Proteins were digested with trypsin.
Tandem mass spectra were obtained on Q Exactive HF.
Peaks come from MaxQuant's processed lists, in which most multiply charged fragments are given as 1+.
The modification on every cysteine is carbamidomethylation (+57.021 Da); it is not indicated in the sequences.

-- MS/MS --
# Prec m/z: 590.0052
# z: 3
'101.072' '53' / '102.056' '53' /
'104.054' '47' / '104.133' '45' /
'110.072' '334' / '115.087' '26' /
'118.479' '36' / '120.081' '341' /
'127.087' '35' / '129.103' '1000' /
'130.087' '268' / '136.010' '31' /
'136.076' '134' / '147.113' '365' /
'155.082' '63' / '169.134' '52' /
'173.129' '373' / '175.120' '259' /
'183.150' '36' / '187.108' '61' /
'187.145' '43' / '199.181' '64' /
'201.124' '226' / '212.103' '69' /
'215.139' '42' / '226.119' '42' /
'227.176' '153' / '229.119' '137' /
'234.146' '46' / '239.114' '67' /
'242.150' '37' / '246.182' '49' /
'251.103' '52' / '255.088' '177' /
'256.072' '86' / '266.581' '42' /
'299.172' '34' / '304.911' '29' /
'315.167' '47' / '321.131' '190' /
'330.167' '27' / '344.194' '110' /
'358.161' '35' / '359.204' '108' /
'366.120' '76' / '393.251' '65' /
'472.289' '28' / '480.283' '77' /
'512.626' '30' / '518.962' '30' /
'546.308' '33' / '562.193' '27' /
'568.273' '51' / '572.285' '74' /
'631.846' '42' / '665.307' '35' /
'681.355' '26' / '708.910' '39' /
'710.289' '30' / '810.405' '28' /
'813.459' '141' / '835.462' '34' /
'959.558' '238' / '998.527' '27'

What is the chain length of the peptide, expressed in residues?
15 residues in total.

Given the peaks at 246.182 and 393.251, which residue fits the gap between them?
The interval measures 147.069 and matches phenylalanine (F), residue mass 147.068.

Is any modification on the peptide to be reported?
Nope.

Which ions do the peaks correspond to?
147.113 [y1 +K] | 246.182 [y2 +V] | 393.251 [y3 +F] | 959.558 [y8] | 480.283 [y8^2] | 708.910 [y12^2] | 215.139 [b2 +LT] | 568.273 [b5 +HTD] | 681.355 [b6 +L] | 631.846 [b11^2] | 129.103 [y1-H2O] | 130.087 [y1-NH3] | 187.145 [a2] | 330.167 [internal TDL] | 102.056 [immonium E] | 110.072 [immonium H] | 120.081 [immonium F]

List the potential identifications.
LTHTDLKPENILFVK - almost certain, 99%

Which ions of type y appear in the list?
y1, y2, y3, y8 and y12.

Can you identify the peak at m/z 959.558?
That's y8 at m/z 959.558, in other words the last 8 residues (PENILFVK), charge 1+.

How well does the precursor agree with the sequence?
The m/z should be 590.0050 in theory, so the error is +0.4 ppm.

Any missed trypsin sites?
Missed sites: 0.